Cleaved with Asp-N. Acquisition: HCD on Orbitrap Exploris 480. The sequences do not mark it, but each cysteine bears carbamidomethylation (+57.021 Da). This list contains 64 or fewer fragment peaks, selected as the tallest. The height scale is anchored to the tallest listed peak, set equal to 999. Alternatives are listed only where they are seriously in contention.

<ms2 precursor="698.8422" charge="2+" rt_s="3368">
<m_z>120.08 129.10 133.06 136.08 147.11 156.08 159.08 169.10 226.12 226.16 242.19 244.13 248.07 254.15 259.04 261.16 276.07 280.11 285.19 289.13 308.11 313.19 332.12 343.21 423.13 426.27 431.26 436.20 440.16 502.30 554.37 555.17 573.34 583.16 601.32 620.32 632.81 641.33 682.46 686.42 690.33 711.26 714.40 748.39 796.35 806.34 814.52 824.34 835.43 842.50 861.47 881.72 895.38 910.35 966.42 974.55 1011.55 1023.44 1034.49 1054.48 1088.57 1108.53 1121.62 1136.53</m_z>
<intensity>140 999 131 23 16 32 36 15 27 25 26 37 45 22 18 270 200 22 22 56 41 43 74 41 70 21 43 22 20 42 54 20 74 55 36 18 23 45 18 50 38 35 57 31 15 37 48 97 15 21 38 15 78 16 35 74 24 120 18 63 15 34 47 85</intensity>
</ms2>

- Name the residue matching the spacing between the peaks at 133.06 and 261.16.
  That is a gap of 128.10, so it matches lysine (K) (residue mass 128.09).

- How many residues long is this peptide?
  Residue count: 12.

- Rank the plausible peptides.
  DCFCKIAAGIKN
Certainty: 99%

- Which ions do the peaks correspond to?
  imm F at 120.08; y1 at 133.06; internal-KI at 242.19; y2-NH3 at 244.13; a2 at 248.07; y2 at 261.16; b2 at 276.07; internal-CF-CO at 280.11; internal-CK at 289.13; internal-CF at 308.11; internal-IAAG at 313.19; b3 at 423.13; y4 at 431.26; internal-FCK at 436.20; y5 at 502.30; a4 at 555.17; y6 at 573.34; b4 at 583.16; b11++ at 632.81; y11++ at 641.33; y7 at 686.42; precursor-NH3++ at 690.33; b5 at 711.26; a6 at 796.35; b6-H2O at 806.34; y8 at 814.52; b6 at 824.34; b7 at 895.38; b8 at 966.42; y9 at 974.55; b9 at 1023.44; a10 at 1108.53; y10 at 1121.62; b10 at 1136.53